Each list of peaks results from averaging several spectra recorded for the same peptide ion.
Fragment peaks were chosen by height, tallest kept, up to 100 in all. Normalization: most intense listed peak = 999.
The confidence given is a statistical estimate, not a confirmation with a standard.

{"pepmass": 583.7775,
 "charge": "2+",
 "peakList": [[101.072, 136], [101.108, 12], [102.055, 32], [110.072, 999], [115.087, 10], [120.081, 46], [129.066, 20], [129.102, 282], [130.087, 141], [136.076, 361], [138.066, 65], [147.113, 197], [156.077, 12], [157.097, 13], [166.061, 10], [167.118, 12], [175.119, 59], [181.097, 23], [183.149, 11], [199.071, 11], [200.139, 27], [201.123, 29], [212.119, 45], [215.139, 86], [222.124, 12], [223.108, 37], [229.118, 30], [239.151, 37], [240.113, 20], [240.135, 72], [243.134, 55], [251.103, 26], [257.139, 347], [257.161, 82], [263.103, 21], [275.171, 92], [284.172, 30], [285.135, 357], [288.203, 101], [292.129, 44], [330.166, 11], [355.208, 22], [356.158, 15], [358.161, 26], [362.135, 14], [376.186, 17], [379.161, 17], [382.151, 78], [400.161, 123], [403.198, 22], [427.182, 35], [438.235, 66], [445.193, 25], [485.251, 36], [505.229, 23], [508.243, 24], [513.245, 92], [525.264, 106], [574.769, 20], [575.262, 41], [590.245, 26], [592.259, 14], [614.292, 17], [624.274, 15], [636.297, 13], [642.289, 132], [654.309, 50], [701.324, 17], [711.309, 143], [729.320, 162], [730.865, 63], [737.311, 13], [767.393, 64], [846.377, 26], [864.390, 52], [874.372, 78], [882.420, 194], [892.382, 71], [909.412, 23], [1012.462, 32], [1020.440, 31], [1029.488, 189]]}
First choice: HFDIESYQK
Match confidence: 0.99
Competing matches: nothing close
Mods: none
Matched peaks:
y1	147.113
y2	275.171
y3	438.235
y4	525.264
y5	654.309
y6	767.393
y7	882.420
y8	1029.488
b2	285.135
b3	400.161
b4	513.245
b5	642.289
b6	729.320
b7	892.382
b8	1020.440
y1-H2O	129.102
y1-NH3	130.087
y2-H2O	257.161
y4-NH3	508.243
y5-H2O	636.297
y8-NH3	1012.462
b3-H2O	382.151
b5-H2O	624.274
b6-H2O	711.309
b6-H2O++	356.158
b7-H2O	874.372
a2	257.139
a4	485.251
a5	614.292
a6	701.324
a7	864.390
precursor-H2O++	574.769
precursor-NH3++	575.262
DI-CO internal	201.123
IE-CO internal	215.139
SY-CO internal	223.108
DI internal	229.118
IE internal	243.134
SY internal	251.103
FD internal	263.103
YQ internal	292.129
IES internal	330.166
DIE internal	358.161
FDI internal	376.186
SYQ internal	379.161
DIES internal	445.193
FDIE internal	505.229
imm. Q	101.072
imm. K	101.108
imm. E	102.055
imm. H	110.072
imm. F	120.081
imm. Y	136.076

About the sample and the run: The sample material stems from Escherichia coli. Fragmented using HCD.